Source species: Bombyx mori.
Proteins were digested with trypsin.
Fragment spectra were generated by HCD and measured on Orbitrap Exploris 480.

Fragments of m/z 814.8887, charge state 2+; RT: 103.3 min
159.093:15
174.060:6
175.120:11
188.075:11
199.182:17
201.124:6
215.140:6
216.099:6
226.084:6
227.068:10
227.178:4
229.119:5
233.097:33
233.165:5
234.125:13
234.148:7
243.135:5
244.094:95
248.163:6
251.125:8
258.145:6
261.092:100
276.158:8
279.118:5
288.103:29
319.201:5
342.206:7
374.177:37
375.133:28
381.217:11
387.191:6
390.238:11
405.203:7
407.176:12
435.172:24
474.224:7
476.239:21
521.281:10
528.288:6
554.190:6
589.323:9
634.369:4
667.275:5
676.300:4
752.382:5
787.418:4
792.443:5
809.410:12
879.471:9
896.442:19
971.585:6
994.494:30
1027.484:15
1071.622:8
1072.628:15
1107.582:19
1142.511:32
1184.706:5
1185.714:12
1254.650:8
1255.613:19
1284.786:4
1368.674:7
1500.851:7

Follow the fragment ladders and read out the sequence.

The precursor has m/z 814.8887 and charge 2+, which gives a neutral mass of 1627.763 Da.

y series from the C-terminal end, starting value H2O + H+ (19.018):
y2 276.158: +257.140 = perhaps E + K, or R + T (order unknown)
y3 405.203: +129.045 = E
y4 476.239: +71.036 = A
y5 589.323: +113.084 = L/I
y6 752.382: +163.059 = Y
y7 809.410: +57.028 = G
y8 896.442: +87.032 = S
y9 1027.484: +131.042 = M
y10 1142.511: +115.027 = D
y12 1368.674: +226.163 = tentatively L/I + L/I
Remaining mass between the last y ion and MH+: 260.10 = perhaps E + M, or P + Y (order unknown)

b ions, from the N-terminus, starting at a proton (1.007):
b2 261.092: +260.085 = perhaps E + M (order unknown)
b3 374.177: +113.085 = L/I

Given the precursor mass, the b ion at 374.177 and the y ion at 1142.511 break bonds that are 113.09 apart: L/I

Result: (260.085 Da)LLDMSGYLAE(257.140 Da), incomplete where a mass is shown. Mass does not tell L from I, so L stands for either.

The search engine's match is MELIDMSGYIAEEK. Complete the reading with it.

ME accounts for the 260.085 gap (calc. 260.083).
EK accounts for the 257.140 gap (calc. 257.138).
The whole peptide comes to 1627.747 Da, against 1627.763 measured.

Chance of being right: 0.99
Ions assigned: 233.10 a2, 258.15 y2-H2O, 261.09 b2, 276.16 y2, 342.21 LID internal, 374.18 b3, 387.19 y3-H2O, 405.20 y3, 476.24 y4, 589.32 y5, 752.38 y6, 809.41 y7, 896.44 y8, 1027.48 y9, 1142.51 y10, 1368.67 y12
Likely also present: DQMFLNSSALMAATK [z=2] - 244.09 b2, 248.16 y2, 319.20 y3, 375.13 b3, 390.24 y4, 521.28 y5, 879.47 y9